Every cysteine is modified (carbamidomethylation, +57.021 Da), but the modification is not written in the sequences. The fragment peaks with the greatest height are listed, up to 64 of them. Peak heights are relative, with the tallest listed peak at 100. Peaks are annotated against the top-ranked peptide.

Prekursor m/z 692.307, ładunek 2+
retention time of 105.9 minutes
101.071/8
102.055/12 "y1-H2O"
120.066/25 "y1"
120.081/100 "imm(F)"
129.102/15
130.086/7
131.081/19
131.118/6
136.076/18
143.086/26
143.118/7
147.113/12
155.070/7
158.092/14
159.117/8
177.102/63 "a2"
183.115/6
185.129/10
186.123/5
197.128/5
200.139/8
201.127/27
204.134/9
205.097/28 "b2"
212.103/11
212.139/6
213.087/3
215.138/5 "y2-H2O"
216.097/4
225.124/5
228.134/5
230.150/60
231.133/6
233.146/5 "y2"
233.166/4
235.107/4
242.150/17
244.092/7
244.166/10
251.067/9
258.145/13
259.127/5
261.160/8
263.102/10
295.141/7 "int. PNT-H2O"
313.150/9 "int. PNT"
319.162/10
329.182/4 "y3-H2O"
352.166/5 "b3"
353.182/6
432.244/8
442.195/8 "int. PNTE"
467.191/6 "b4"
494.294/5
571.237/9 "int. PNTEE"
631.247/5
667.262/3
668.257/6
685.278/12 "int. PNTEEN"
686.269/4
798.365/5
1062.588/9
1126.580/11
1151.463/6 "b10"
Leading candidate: GFFDPNTEENLT
Estimated confidence: 0.70
Measured neutral mass: 1382.599 Da

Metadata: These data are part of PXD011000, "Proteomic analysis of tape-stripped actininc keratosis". The sample material stems from Homo sapiens. The study evaluates tape stripping of the stratum corneum as a non-invasive way to profile the skin proteome in actinic keratosis. Tape strips from lesional and normal skin of five patients were analysed by label-free LC-MS/MS, each in two technical replicate injections. Experimental condition: material: skin stratum corneum (tape strip); clinical group: actinic keratosis lesion. The protein sample was treated with trypsin for digestion. Mass spectrometer: Q Exactive. Fragmentation method: HCD.